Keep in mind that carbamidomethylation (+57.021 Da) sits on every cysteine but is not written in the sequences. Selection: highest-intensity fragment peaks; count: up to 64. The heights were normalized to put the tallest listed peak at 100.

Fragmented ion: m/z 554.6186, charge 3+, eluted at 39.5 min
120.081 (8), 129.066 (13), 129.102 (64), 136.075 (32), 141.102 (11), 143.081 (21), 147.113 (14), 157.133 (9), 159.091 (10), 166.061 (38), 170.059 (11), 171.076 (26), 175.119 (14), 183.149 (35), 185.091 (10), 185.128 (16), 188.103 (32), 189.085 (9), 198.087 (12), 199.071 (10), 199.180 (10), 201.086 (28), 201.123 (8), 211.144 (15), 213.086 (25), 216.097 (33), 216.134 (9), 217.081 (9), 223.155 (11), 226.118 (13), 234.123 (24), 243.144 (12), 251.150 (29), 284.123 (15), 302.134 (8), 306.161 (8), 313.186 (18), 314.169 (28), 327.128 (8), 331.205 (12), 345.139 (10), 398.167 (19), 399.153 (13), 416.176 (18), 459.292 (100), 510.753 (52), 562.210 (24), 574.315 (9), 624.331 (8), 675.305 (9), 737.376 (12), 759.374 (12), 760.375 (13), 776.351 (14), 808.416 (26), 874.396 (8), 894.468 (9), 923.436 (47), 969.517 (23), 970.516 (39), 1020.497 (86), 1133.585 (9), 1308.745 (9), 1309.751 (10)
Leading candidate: NTEAIIPDAYDPSKK 99%
Theoretical neutral mass: 1660.8308 Da
Precursor error: +1.9 ppm
Share of listed intensity explained: 66%
Bonds covered: 11 of 14
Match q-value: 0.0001
Neutral mass: 1660.834 Da
Labelled peaks: {"y1-H2O": 129.102, "Y immonium": 136.075, "y1": 147.113, "internal AI-CO": 157.133, "internal IP-CO": 183.149, "internal PS": 185.091, "internal AI": 185.128, "a2": 188.103, "b2-H2O": 198.087, "b2-NH3": 199.071, "internal EA": 201.086, "internal IP": 211.144, "internal PD": 213.086, "b2": 216.097, "internal SK": 216.134, "internal PDA": 284.123, "internal TEA": 302.134, "internal PSK": 313.186, "internal EAI": 314.169, "b3-H2O": 327.128, "b3": 345.139, "b4-H2O": 398.167, "b4-NH3": 399.153, "b4": 416.176, "y4": 459.292, "y9^2+": 510.753, "internal PDAYD": 562.210, "y5": 574.315, "b6-H2O": 624.331, "y6": 737.376, "y7": 808.416, "y8": 923.436, "y9": 1020.497, "y10": 1133.585}

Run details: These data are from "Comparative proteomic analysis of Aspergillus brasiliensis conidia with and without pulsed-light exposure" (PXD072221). The material is from Aspergillus brasiliensis CBS 101740. Experimental condition: strain: CBS 101740; material: conidia; treatment: untreated control; dose: 0 J/cm2. Protein digestion was performed with trypsin. Acquisition was done on Q Exactive HF.